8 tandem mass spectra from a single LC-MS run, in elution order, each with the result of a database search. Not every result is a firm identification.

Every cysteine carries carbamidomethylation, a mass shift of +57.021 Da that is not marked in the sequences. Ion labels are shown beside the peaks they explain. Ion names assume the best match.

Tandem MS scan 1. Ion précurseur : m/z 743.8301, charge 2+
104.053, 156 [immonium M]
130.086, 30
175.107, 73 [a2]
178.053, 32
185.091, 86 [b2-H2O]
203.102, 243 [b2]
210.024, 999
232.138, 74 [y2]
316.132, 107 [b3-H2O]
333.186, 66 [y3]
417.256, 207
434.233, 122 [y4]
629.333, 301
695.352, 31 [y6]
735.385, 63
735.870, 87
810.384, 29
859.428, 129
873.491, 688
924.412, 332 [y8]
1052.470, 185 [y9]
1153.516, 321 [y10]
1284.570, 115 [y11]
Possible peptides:
1) TTMTQNN(deam)NFTTGR 55%
2) TTMTQN(deam)NNFTTGR 25%
3) TTMTQNNN(deam)FTTGR 15%

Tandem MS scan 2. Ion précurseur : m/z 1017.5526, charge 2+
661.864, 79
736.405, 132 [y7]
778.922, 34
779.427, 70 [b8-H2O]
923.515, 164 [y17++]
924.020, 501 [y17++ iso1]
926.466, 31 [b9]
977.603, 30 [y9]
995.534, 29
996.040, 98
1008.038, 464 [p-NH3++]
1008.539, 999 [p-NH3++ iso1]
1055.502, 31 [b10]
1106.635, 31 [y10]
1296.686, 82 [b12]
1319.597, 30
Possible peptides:
1) GEVIGGRQEELKPQAPAPR with an M+2 precursor 60%

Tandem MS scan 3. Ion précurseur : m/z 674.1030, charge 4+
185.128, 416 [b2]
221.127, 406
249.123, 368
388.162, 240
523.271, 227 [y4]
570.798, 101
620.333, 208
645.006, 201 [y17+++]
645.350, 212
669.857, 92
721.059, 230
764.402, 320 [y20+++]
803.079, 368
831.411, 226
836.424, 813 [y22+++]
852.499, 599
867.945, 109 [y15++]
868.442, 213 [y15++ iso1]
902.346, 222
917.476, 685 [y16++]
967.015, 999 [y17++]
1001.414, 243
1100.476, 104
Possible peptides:
1) ALTDMNIVVAERVPLHTGHNPHNR with an M+2 precursor 90%
Share of listed intensity explained: 52%

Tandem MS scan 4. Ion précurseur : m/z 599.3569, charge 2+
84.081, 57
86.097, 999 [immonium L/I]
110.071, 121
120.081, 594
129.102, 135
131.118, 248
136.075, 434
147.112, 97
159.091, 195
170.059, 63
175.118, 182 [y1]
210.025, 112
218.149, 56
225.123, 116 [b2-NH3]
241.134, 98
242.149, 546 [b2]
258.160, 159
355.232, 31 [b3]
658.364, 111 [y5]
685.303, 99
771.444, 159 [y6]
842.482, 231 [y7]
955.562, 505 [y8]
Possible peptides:
1) LQLALQLNQR with an M+1 precursor 55%
2) LQIALQLNQR with an M+1 precursor 20%
3) LQLALQINQR with an M+1 precursor 20%

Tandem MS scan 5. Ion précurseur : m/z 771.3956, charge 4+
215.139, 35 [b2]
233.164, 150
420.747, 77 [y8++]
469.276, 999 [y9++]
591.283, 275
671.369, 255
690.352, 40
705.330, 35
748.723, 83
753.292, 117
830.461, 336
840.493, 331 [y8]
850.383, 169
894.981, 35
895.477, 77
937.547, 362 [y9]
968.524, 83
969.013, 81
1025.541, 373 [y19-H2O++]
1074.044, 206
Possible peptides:
1) TIIDQGGAEQLLGHGDMLYMPPGTSLPIR with an M+2 precursor 60%

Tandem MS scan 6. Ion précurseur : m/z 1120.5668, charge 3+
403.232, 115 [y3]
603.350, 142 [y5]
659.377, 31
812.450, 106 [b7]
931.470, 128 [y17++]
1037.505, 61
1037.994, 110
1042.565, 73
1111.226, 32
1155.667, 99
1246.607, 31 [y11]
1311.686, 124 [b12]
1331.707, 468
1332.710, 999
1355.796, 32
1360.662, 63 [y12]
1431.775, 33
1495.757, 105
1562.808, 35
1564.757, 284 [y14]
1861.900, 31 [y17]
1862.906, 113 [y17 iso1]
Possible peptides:
1) DKNLDLIVAN(deam)DVANPSIGFNSEENALTVIDR with an M+2 precursor 60%
2) DKNLDLIVANDVANPSIGFNSEENALTVIDR with an M+3 precursor 20%

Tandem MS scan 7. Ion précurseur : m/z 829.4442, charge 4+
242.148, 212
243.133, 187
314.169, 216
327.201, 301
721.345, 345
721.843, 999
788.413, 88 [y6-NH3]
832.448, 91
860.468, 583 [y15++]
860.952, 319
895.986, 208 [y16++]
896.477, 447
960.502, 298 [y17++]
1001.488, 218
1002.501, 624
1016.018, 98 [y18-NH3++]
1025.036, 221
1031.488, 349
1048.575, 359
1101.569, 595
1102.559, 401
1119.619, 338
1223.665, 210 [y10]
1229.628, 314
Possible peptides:
1) GPEALQITGLATLQEAGPTQLSFLANPQYRK with an M+2 precursor 50%

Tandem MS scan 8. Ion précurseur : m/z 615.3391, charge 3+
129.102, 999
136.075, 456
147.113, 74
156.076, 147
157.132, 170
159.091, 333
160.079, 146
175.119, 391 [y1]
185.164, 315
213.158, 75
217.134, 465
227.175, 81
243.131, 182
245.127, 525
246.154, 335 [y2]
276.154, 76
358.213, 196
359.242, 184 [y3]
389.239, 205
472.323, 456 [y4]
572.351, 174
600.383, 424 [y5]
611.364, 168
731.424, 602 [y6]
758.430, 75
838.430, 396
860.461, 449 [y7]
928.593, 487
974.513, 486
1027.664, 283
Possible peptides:
1) QIGLLESELEMQLLAR with an M+1 precursor 90%
Share of listed intensity explained: 30%

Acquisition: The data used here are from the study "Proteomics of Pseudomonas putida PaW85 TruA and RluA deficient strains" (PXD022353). Origin (species): Pseudomonas putida KT2440. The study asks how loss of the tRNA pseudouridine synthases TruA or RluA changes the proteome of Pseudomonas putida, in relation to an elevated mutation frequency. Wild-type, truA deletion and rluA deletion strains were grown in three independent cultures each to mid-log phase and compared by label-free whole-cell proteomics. Sample details: strain: PaW85 (KT2440 isogenic); material: whole cells; genotype: rluA deletion; medium: M9 glucose + casamino acids; time: mid-log phase. enzyme=trypsin. MS/MS acquired on LTQ Orbitrap XL.